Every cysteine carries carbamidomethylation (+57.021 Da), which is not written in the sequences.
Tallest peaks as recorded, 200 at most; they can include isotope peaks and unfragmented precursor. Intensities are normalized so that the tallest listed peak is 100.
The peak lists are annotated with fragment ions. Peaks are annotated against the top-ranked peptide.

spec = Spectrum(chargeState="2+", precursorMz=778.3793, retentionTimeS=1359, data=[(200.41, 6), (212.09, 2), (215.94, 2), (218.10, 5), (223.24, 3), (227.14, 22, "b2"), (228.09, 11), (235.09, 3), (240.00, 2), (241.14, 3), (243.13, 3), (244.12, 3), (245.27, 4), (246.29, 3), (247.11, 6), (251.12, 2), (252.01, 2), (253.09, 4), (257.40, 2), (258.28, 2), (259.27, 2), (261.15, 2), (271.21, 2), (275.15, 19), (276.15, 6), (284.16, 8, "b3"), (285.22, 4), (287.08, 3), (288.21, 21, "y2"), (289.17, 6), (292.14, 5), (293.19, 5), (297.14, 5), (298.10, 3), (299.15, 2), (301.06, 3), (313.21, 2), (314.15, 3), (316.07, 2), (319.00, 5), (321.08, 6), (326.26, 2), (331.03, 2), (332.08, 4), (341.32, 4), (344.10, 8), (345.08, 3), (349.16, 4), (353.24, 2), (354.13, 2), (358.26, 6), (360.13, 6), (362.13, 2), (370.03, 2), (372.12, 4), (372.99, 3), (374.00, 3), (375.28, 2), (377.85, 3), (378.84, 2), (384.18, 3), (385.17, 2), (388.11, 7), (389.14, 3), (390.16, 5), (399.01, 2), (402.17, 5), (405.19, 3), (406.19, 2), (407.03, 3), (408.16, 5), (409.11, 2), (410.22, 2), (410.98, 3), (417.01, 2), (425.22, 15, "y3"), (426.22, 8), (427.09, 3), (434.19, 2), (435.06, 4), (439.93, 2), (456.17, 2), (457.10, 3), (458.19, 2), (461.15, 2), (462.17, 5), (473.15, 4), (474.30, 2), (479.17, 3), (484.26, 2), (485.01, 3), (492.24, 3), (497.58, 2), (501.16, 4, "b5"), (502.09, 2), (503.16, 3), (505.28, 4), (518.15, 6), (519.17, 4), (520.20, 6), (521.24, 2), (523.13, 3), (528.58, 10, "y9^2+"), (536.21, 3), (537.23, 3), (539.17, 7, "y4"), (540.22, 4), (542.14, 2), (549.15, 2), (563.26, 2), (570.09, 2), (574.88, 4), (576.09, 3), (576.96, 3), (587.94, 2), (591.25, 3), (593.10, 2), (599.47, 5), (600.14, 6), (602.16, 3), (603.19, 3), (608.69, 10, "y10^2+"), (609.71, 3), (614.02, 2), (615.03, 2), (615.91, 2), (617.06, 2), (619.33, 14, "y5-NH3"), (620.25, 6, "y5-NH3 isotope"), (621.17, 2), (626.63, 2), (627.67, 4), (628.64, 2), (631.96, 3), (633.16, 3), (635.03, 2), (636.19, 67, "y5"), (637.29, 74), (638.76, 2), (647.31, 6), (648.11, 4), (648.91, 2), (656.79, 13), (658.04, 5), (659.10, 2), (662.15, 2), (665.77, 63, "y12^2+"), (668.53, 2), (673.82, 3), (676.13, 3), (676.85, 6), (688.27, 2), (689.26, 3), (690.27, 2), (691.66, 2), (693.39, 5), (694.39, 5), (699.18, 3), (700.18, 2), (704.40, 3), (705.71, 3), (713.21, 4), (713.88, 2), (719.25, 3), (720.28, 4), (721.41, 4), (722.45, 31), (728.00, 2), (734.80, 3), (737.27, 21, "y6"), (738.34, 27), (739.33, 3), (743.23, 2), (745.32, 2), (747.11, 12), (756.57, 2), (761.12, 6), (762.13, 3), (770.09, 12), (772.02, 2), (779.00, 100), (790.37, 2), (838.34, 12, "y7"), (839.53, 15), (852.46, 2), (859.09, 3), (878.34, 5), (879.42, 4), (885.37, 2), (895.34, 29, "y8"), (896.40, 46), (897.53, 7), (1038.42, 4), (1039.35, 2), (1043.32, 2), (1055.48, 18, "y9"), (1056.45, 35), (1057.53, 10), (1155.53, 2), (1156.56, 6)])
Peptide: IIGGCCGTTPNHIR, 99%
Modifications: only the fixed ones
Formula: C63H106N22O20S2
Monoisotopic mass: 1554.7395 Da
Mass error: +2.9 ppm
Share of listed intensity explained: 25%
Cleavages seen: 11 of 13
Taxon: Bacillus subtilis
Order not shown by the fragments: I13-R14

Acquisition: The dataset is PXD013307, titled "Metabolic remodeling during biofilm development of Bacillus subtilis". The material is from Bacillus subtilis subsp. subtilis NCIB 3610 = ATCC 6051 = DSM 10. Time-resolved study of metabolic remodeling during pellicle biofilm development in Bacillus subtilis, combining metabolomics, transcriptomics and proteomics. Biofilm cells were sampled at time points from 8 to 32 hours of growth; these runs are proteomic analyses of late biofilm time points. Digestion enzyme: trypsin. Ions fragmented via HCD. Expect fragment mass errors of up to 0.5 m/z.